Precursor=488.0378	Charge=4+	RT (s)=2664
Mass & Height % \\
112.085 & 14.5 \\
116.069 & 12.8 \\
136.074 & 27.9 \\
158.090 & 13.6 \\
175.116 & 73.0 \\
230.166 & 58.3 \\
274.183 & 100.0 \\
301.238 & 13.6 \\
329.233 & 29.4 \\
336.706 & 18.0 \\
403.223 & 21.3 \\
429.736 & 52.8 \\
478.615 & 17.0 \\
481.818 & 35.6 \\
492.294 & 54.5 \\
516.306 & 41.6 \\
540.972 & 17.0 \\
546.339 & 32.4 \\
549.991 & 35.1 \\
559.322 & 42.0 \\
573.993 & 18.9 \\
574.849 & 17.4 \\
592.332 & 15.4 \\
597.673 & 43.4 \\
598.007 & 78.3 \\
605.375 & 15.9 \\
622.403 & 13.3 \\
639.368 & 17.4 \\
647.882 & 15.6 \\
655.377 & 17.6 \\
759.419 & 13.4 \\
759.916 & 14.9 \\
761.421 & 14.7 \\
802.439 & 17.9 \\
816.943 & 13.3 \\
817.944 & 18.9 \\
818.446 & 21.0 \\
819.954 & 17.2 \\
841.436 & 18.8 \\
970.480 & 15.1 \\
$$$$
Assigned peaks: {"y1 +R": 175.116, "y2 +V": 274.183, "y3 +E": 403.223, "y4 +L": 516.306, "y5²⁺ +R": 336.706, "y7²⁺ +GE": 429.736, "y11³⁺": 540.972, "b1 +[TMT6plex]-V": 329.233, "b2 +Y": 492.294, "b3 +I": 605.375, "b4²⁺ +K[TMT6plex]": 481.818, "b5²⁺ +E": 546.339, "b6²⁺ +G": 574.849, "b7²⁺ +E": 639.368, "b8³⁺ +R": 478.615, "b10³⁺ +LE": 559.322, "y1-NH3": 158.090, "y5-NH3": 655.377, "y7-NH3": 841.436, "y8-NH3": 970.480, "y11-NH3²⁺": 802.439, "a1": 301.238, "imm R-NH3": 112.085, "imm Y": 136.074, "whole tag": 230.166}
Matches:
#1 [TMT6plex]-VYIK[TMT6plex]EGERLEVR: 99%
Chemical formula: C82[13C]8H151N21[15N]2O24
Calculated monoisotopic mass: 1948.1511 Da
Mass error: -14.9 ppm
Matched intensity: 69%
Bonds covered: 11 of 11
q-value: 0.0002
Taxon: Mus musculus
Neutral mass: 1948.122 Da
Residues the ladder does not order: none

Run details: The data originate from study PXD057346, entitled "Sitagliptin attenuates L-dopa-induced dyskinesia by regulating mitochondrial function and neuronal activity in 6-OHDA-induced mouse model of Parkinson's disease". Origin (species): Mus musculus. Sample conditions: run type: fraction series; material: striatum; mixed conditions: vehicle + L-dopa and sitagliptin + L-dopa; fraction: fraction 07. Enzymatic digestion was performed using trypsin. Which instrument and fragmentation? Orbitrap Exploris 240 and HCD.